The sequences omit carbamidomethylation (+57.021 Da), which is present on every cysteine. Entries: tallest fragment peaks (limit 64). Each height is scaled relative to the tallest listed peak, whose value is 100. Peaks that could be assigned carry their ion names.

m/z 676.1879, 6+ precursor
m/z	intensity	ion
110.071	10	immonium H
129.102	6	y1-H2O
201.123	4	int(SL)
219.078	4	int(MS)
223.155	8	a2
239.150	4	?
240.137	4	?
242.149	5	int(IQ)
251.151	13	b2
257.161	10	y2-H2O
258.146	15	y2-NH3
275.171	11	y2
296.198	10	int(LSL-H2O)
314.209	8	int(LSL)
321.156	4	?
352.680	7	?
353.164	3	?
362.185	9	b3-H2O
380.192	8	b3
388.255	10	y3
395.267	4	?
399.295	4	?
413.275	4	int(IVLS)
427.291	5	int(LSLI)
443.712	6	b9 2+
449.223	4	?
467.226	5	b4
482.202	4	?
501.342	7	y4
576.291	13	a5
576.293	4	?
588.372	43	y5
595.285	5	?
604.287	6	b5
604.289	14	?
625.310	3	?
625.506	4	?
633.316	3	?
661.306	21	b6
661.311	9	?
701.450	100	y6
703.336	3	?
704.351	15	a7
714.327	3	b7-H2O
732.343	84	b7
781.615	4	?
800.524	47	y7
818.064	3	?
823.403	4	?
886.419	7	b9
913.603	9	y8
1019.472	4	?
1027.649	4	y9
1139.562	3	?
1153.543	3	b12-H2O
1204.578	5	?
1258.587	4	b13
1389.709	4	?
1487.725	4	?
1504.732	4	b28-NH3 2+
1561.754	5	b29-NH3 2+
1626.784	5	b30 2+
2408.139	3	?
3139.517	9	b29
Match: HLESHGAPGPSTSLKENQHLDSQKLDMSNIVLSLIQK
Match confidence: fairly confident, 90%
Modifications: none | Share of listed intensity explained: 82% | Backbone bonds with an ion: 16 of 36 | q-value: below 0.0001 | Protein's organism: Sus scrofa

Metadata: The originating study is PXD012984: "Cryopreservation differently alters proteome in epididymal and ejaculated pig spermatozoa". The sample was prepared from Sus scrofa domesticus. The study compares the proteome of fresh and frozen-thawed boar spermatozoa taken from the cauda epididymis and from the ejaculate of the same boars, which differ in how well they survive freezing. Four sperm sources (fresh and frozen-thawed, epididymal and ejaculated) were quantified by SWATH with three technical replicates each. Sperm pellets extracted in urea/thiourea/CHAPS buffer, cleaned by 1D SDS-PAGE, in-gel trypsin digestion; nanoLC C18 180 min gradient on TripleTOF 5600, data-dependent acquisition for the spectral library and SWATH for quantification. Sample details: material: spermatozoa. Proteins were cut into peptides with trypsin. Spectra were acquired on TripleTOF 5600.